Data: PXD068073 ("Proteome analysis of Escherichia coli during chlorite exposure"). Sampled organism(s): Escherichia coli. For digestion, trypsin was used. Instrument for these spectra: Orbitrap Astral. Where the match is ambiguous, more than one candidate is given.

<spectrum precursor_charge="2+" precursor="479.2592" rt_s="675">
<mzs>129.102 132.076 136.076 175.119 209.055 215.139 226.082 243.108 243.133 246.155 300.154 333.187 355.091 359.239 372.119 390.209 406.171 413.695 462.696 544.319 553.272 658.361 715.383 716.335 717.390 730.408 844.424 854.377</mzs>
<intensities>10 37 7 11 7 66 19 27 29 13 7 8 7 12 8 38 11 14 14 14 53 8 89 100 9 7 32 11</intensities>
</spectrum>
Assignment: LEGNGQLAR (confidence 99%)
Formula: C39H68N14O14; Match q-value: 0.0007; Protein's organism: Escherichia coli; Measured neutral mass: 956.504 Da
Peak labels:
- y1+, 175.12
- y2+, 246.16
- y3+, 359.24
- y5+, 544.32
- y6+, 658.36
- y7+, 715.38
- y8+, 844.42
- b2+, 243.13
- b3+, 300.15
- a2+, 215.14